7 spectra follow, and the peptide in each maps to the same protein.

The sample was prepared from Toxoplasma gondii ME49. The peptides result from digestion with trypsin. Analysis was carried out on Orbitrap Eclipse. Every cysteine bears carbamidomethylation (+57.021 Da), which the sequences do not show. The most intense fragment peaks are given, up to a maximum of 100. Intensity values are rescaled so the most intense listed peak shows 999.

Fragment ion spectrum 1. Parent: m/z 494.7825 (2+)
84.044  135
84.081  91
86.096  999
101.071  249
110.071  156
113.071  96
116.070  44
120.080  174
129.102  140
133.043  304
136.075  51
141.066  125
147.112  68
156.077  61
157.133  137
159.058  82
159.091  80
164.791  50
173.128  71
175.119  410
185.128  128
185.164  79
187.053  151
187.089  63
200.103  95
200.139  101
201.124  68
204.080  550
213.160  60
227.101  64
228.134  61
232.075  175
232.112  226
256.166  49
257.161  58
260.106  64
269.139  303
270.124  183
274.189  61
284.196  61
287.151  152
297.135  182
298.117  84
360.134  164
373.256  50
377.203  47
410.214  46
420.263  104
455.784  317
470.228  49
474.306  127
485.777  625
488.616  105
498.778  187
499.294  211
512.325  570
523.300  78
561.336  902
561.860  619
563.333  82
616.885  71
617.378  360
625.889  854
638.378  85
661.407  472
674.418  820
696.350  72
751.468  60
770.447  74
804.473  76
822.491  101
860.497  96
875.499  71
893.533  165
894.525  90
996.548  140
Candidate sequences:
1) QWISTVVR: 99%
What each peak is: Imm-Q-NH3 (84.044), Imm-L/I (86.096), a1 (101.071), Imm-W (159.091), y1 (175.119), y2-NH3 (257.161), y2 (274.189), a2 (287.151), b2-H2O (297.135), b2-NH3 (298.117), y3 (373.256), b3-H2O (410.214), y4 (474.306), precursor-H2O^2 (485.777), y5 (561.336), y6 (674.418), y7 (860.497)

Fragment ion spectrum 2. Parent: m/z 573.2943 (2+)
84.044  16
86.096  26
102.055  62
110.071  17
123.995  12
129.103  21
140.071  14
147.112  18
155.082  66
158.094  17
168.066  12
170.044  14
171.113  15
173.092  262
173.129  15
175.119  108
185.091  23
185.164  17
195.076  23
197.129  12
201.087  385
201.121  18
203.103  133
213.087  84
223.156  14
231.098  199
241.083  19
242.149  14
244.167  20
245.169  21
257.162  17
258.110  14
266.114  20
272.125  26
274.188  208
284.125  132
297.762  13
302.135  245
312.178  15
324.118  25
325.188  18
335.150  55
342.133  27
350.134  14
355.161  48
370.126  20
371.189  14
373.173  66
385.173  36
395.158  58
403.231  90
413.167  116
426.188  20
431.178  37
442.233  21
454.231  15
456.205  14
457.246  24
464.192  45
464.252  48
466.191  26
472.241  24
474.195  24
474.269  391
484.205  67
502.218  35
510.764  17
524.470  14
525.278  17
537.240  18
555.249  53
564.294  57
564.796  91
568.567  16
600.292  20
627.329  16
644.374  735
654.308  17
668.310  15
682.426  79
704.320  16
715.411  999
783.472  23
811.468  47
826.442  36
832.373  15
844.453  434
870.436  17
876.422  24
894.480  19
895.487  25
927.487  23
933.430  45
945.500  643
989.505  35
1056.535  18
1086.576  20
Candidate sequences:
1) AETEAAVAEVR: 99%
What each peak is: Imm-E-H2O (84.044), Imm-E (102.055), y1-NH3 (158.094), int. AV (171.113), a2 (173.092), y1 (175.119), b2 (201.087), int. ET-CO (203.103), int. ET-H2O (213.087), int. ET (231.098), int. AAV (242.149), y2-NH3 (257.162), int. EAA (272.125), y2 (274.188), b3-H2O (284.125), b3 (302.135), int. TEAA (373.173), y3 (403.231), b4-H2O (413.167), b4 (431.178), y4-NH3 (457.246), y9-H2O^2 (464.252), y4 (474.269), b5-H2O (484.205), b5 (502.218), precursor-H2O^2 (564.294), y6 (644.374), b7-H2O (654.308), y7 (715.411), y8-H2O (826.442), y8 (844.453), y9-H2O (927.487), y9 (945.500), y10-H2O (1056.535)

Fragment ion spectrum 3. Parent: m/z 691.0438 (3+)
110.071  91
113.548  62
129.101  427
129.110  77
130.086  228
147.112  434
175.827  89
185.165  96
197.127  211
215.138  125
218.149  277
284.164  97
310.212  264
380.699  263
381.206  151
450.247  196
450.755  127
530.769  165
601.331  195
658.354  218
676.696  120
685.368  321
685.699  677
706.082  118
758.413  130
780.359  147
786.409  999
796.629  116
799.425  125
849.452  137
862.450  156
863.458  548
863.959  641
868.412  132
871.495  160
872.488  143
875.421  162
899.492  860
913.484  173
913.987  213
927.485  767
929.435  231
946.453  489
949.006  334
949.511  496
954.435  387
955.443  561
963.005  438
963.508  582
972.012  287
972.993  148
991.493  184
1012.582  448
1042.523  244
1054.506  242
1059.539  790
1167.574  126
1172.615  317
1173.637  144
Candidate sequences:
1) RLETTGQLLIADREEQAK: 99%
What each peak is: y1-H2O (129.101), y1-NH3 (130.086), y1 (147.112), y2 (218.149), y6^2 (380.699), b8^2 (450.247), b5 (601.331), b6 (658.354), precursor-NH3^3 (685.368), precursor-NH3^3 isotope (685.699), a7 (758.413), b7 (786.409), b15^2 (863.458), b15^2 isotope (863.959), a8 (871.495), y7 (875.421), b8 (899.492), b16^2 (927.485), y8-NH3 (929.435), y8 (946.453), y17-H2O^2 (949.006), y17-H2O^2 isotope (949.511), b17^2 (963.005), b17^2 isotope (963.508), b9 (1012.582), y9-NH3 (1042.523), y9 (1059.539), y10 (1172.615)

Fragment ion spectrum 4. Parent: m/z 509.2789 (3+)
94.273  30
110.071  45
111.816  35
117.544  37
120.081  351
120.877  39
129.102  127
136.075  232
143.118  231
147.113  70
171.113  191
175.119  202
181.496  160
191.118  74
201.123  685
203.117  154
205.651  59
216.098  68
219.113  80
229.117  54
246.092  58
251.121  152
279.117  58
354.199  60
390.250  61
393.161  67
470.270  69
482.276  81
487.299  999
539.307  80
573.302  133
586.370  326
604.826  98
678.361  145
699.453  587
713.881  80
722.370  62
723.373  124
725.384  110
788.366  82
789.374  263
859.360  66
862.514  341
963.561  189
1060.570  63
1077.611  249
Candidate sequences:
1) VAFMNTYLVPSKR: 99%
What each peak is: Imm-F (120.081), Imm-Y (136.075), a2 (143.118), b2 (171.113), y1 (175.119), int. AF-CO (191.118), int. NT (216.098), int. AF (219.113), int. MN (246.092), int. FM-CO (251.121), int. FM (279.117), y3 (390.250), int. FMN (393.161), y4-NH3 (470.270), y4 (487.299), y9^2 (539.307), y5 (586.370), y10^2 (604.826), y11^2 (678.361), y6 (699.453), y12^2 (713.881), y7 (862.514), y8 (963.561), y9-NH3 (1060.570), y9 (1077.611)

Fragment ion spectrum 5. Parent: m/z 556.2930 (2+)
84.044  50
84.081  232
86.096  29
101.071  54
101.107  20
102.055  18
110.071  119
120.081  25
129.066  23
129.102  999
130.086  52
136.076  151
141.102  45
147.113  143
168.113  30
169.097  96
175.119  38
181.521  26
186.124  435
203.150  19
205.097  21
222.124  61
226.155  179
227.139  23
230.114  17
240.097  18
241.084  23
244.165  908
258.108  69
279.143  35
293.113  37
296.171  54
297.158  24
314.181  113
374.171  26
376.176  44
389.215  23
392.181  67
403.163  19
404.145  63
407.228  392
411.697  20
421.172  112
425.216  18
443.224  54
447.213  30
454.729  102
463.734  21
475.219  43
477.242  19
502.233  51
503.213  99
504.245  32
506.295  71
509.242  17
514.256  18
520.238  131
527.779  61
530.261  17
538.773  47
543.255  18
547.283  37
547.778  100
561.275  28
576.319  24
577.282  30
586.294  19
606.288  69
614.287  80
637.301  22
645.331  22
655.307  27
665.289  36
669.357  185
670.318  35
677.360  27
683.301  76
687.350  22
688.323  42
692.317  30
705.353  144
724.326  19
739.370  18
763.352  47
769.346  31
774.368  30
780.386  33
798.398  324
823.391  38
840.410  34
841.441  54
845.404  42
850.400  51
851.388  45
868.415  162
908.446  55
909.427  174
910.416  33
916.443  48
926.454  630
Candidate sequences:
1) GKQEYVYPK: 99%
What each peak is: Imm-E-H2O (84.044), Imm-K-NH3 (84.081), Imm-Q (101.071), Imm-K (101.107), Imm-E (102.055), y1-H2O (129.102), y1-NH3 (130.086), Imm-Y (136.076), y1 (147.113), b2-H2O (168.113), b2-NH3 (169.097), b2 (186.124), y2-H2O (226.155), y2-NH3 (227.139), int. QE-CO (230.114), int. QE-H2O (240.097), y2 (244.165), int. QE (258.108), int. EY (293.113), b3-H2O (296.171), b3-NH3 (297.158), b3 (314.181), int. EYV-H2O (374.171), y3-H2O (389.215), int. EYV (392.181), int. QEY-H2O (403.163), y3 (407.228), int. QEY (421.172), b4-H2O (425.216), b4 (443.224), y7-H2O^2 (454.729), y7^2 (463.734), y4 (506.295), int. QEYV (520.238), y8^2 (527.779), precursor-H2O^2 (547.283), precursor-NH3^2 (547.778), b5 (606.288), y5 (669.357), a6 (677.360), b6-H2O (687.350), b6-NH3 (688.323), b6 (705.353), y6-H2O (780.386), y6 (798.398), b7-H2O (850.400), b7-NH3 (851.388), b7 (868.415), y7-H2O (908.446), y7-NH3 (909.427), y7 (926.454)

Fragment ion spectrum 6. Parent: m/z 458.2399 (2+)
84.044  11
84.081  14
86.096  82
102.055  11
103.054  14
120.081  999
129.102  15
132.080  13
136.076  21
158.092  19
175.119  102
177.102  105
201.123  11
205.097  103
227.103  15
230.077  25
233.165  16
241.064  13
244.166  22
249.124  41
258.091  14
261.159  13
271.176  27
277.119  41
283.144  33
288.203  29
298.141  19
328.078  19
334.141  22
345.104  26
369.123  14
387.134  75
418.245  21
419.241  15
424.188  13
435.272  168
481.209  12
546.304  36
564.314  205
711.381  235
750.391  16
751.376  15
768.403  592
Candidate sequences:
1) FGFEFLR: 99%
What each peak is: Imm-E-H2O (84.044), Imm-L/I (86.096), Imm-E (102.055), Imm-F (120.081), y1-NH3 (158.092), y1 (175.119), a2 (177.102), b2 (205.097), int. FL-CO (233.165), int. FE-CO (249.124), int. FL (261.159), y2-NH3 (271.176), int. FE (277.119), y2 (288.203), int. GFE (334.141), y3-NH3 (418.245), int. FEF (424.188), y3 (435.272), b4 (481.209), y4-H2O (546.304), y4 (564.314), y5 (711.381), y6-H2O (750.391), y6-NH3 (751.376), y6 (768.403)

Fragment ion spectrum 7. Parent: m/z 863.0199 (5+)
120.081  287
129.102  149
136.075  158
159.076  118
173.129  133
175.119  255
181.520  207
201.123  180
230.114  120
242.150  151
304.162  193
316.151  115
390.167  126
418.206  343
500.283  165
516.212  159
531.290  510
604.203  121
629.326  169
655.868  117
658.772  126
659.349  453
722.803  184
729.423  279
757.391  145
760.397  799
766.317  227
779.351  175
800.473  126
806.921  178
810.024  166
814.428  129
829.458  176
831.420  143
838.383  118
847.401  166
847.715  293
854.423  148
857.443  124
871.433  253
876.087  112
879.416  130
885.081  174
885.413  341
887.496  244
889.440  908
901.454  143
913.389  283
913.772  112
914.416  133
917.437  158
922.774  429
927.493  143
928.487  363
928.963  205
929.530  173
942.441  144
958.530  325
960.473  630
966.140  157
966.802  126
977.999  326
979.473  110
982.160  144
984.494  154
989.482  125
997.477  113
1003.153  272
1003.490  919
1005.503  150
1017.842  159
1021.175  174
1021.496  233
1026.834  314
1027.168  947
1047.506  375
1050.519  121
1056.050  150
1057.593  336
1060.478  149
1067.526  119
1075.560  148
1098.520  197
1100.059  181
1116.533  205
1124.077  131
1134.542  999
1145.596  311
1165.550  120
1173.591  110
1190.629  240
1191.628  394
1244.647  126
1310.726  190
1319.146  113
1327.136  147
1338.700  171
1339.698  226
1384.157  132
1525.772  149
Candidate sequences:
1) DAQEHANFM[+15.9949]QQQLNDM[+15.9949]KLDHLLLLQAVSSAETQLNER: 99%
What each peak is: Imm-F (120.081), a2 (159.076), y1 (175.119), y2 (304.162), y3 (418.206), y4 (531.290), b11^2 (658.772), y5 (659.349), b12^2 (722.803), y6 (760.397), b7 (766.317), b13^2 (779.351), y7-H2O (871.433), b22^3 (885.081), b22^3 isotope (885.413), y7 (889.440), b8 (913.389), b23^3 (922.774), y8 (960.473), b25^3 (1003.153), b25^3 isotope (1003.490), b26^3 (1026.834), b26^3 isotope (1027.168), y9 (1047.506), y10-H2O (1116.533), y10 (1134.542)

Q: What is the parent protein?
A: Transmembrane protein (TGME49_212300, S8G5E3).

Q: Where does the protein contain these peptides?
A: AETEAAVAEVR (104-114), RLETTGQLLIADREEQAK (151-168), QWISTVVR (227-234), DAQEHANFMQQQLNDMKLDHLLLLQAVSSAETQLNER (254-290), VAFMNTYLVPSKR (342-354), FGFEFLR (413-419), GKQEYVYPK (546-554).

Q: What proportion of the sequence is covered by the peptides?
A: covered=103; length=683 residues; coverage=15%